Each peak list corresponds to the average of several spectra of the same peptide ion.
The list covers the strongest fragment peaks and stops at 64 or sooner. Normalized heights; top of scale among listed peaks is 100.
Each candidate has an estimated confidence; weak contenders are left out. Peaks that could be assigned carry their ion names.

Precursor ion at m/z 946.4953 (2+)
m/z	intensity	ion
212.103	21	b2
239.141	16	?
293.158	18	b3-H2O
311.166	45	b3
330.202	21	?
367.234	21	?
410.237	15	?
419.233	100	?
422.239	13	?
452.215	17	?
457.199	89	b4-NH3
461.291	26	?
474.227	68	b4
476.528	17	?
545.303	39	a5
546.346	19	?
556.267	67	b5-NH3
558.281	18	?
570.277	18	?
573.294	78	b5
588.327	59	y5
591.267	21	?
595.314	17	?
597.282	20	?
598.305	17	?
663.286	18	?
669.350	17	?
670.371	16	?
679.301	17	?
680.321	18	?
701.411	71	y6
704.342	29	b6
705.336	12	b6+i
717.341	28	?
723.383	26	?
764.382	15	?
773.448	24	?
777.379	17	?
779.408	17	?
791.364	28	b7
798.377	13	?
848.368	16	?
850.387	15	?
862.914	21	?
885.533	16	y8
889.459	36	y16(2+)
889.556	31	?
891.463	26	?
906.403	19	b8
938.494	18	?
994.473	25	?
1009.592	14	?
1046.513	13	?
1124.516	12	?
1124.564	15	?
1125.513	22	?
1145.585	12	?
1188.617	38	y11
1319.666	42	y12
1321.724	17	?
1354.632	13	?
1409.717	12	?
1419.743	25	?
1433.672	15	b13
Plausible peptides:
  NPVYVMSDTLAIEALQK | 99%
Modified residues: none
Molecular formula: C84H138N20O27S
Intensity explained: 47%
Cleavages seen: 12 of 16

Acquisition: Sample: Zea mays. Precursor fragmentation: CID.